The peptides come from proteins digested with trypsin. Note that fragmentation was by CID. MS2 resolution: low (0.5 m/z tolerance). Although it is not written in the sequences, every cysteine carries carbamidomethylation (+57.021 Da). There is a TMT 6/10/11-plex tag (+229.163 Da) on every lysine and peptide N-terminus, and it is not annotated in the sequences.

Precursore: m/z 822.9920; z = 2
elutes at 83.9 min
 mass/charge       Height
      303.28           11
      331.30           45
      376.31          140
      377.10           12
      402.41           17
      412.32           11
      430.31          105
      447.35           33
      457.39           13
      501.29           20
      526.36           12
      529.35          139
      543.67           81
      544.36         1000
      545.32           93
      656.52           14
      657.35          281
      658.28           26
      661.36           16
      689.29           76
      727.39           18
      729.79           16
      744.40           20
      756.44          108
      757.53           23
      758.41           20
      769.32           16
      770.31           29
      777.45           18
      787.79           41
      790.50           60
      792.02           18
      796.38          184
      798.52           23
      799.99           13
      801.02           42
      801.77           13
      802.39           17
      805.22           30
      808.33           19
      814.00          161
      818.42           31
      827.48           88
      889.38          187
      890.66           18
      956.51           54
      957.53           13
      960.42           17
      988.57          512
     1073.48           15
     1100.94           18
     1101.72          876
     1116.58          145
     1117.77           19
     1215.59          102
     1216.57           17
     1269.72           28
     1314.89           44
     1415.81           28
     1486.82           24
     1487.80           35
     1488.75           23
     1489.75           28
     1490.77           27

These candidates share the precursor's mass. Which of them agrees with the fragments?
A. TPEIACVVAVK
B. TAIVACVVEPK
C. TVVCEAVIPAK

The answer is C. b and y ions matched to peaks: 7 for A, 7 for B and 19 for C.

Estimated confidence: 99%
Fragment annotation: y3 at 544.36, b8 at 1101.72, b7 at 988.57, y4 at 657.35, b6 at 889.38, prec-H2O 2+ at 814.00, y8 at 1116.58, y1 at 376.31, b3 at 529.35, y5 at 756.44, b2 at 430.31, y9 at 1215.59, y3 iso1 at 545.32, y6 at 827.48, b4 at 689.29, a5 at 790.50, y7 at 956.51, b1 at 331.30, y10 at 1314.89, y2 at 447.35, b5 at 818.42, b10 at 1269.72, y4 iso1 at 658.28, y5 iso1 at 757.53, y8 iso1 at 1117.77, y9 iso1 at 1216.57, y7 iso1 at 957.53